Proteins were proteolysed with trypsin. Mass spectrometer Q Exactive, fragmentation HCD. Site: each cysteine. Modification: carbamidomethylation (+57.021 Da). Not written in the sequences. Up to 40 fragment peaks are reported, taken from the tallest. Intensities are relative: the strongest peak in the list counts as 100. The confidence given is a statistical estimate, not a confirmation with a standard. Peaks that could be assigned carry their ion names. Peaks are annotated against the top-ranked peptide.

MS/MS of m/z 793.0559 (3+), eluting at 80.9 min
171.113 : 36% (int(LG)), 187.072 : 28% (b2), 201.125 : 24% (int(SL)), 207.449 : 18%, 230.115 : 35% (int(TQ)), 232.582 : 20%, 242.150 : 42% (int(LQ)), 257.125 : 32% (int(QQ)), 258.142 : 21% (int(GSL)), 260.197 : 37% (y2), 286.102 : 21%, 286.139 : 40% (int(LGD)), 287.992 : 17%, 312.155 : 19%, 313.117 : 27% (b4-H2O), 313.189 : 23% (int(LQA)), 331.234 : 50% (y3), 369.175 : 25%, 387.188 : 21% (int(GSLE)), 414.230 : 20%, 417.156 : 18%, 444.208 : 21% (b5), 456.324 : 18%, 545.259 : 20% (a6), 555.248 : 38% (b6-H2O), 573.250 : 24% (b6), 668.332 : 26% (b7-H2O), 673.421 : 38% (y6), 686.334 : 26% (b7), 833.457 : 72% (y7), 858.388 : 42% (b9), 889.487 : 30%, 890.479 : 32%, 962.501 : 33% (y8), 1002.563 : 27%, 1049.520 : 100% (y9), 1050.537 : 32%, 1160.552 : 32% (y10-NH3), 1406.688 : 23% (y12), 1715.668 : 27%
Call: ADGSLELGDITQQSECTLQALK - 99%
Modified residues: only the fixed ones
Calculated monoisotopic mass: 2376.1479 Da
Share of listed intensity explained: 74%
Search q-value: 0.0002
Observed mass: 2376.146 Da
Order not fixed by the main ion series: A1-D2, G3-L5, G8-D9, T11-Q13, T17-Q19, L21-K22